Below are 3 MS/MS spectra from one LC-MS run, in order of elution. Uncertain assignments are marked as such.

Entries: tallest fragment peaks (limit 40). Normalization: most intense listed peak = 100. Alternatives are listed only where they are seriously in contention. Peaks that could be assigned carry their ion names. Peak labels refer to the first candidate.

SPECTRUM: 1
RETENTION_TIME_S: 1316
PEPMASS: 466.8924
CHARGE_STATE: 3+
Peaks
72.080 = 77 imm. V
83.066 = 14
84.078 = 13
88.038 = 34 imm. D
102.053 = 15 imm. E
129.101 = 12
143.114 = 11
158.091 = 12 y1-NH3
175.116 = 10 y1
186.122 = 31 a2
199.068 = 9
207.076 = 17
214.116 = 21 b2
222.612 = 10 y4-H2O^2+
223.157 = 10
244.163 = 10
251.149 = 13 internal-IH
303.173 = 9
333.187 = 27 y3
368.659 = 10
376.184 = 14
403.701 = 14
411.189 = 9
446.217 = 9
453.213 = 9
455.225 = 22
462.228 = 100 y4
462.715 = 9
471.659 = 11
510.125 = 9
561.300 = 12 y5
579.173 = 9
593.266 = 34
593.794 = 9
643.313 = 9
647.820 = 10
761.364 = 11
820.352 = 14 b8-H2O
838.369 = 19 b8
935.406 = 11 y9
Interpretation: NVIHGSDS(+27.99)VESAR
ID confidence: 45%
Runners-up: NVIHGS(+27.99)DSVESAR (confidence 40%); another sequence or form (confidence 15%)
The doubt is over which residue is modified.

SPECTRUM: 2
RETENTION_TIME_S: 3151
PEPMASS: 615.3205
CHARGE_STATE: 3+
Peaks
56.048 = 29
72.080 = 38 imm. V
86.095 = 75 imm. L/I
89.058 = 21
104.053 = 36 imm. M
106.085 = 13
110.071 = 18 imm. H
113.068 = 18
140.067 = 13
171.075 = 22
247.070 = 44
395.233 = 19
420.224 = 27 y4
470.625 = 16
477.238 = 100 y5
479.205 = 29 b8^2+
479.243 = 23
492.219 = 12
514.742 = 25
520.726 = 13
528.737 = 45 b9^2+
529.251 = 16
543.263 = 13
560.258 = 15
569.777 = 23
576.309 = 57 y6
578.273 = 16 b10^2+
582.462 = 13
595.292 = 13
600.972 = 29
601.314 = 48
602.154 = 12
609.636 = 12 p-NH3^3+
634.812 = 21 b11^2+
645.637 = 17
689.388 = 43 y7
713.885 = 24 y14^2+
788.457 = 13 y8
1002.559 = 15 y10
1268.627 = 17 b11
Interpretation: (+43.01)-MDKSTVHDVVLVGGSTR
ID confidence: 40%
Runners-up: MDK(+43.01)STVHDVVLVGGSTR (confidence 35%); another sequence or form (confidence 25%)
The doubt is over which residue is modified.

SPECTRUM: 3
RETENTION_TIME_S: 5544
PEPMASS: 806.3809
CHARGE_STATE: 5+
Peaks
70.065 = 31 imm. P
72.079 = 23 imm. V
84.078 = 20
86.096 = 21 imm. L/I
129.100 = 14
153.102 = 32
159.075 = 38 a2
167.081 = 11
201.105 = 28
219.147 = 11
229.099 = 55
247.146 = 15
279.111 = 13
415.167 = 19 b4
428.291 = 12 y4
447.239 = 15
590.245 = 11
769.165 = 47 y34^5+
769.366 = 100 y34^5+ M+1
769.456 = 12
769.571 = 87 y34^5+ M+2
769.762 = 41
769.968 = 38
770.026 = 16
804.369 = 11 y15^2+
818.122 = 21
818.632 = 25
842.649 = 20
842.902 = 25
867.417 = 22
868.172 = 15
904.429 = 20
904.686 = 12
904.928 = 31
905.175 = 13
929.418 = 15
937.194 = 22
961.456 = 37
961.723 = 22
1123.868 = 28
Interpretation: DAPMFVVGVNEHEYKPELDIVSNASC(+57.02)TTNC(+57.02)LAPLAK with a potassium ion in place of a proton (+37.956 Da); the site is not settled
ID confidence: 40%
Runners-up: another sequence or form (confidence 60%)

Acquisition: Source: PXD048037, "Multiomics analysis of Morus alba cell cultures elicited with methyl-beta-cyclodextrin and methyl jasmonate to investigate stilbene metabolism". The sample was taken from Morus alba. The sample: material: suspension culture cells; extract: total protein, phenol extraction, tryptic digest. The sample was digested using trypsin. Peptides were fragmented with CID and the spectra were recorded on 6550 iFunnel Q-TOF LC/MS.